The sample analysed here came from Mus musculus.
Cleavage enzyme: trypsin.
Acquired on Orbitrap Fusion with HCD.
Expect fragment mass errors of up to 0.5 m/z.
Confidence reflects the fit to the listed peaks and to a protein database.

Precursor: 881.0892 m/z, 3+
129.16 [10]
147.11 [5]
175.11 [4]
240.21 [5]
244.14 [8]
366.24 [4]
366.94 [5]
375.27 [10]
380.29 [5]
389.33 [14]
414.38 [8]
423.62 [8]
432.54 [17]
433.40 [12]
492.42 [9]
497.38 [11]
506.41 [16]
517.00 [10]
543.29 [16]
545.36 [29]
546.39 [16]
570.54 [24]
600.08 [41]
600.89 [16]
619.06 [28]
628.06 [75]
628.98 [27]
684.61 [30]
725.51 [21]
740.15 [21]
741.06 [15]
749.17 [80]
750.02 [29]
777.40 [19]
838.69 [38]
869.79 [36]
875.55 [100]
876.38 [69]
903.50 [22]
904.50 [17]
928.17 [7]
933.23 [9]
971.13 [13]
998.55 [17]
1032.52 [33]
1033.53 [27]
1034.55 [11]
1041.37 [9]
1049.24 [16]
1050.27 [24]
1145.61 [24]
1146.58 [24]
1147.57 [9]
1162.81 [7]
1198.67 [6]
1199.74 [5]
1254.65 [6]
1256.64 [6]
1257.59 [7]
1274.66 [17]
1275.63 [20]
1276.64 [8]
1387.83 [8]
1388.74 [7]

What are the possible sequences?
1. EQREPHSFQDLEIENEDLREK | 99%

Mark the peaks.
129.16: y1-H2O
147.11: y1
240.21: b2-H2O
389.33: b6²⁺
506.41: b8²⁺
517.00: y8²⁺
543.29: b4
545.36: y4
570.54: b9²⁺
628.06: b10²⁺
684.61: b11²⁺
749.17: b12²⁺
777.40: b6
869.79: b14²⁺
903.50: y7
933.23: y15²⁺
1032.52: y8
1033.53: y8+i
1049.24: b17²⁺
1050.27: y17²⁺
1145.61: y9
1254.65: b10
1257.59: y10-NH3
1274.66: y10
1387.83: y11
1388.74: y11+i

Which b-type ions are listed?
b4, b6, b8, b9, b10, b11, b12, b14 and b17.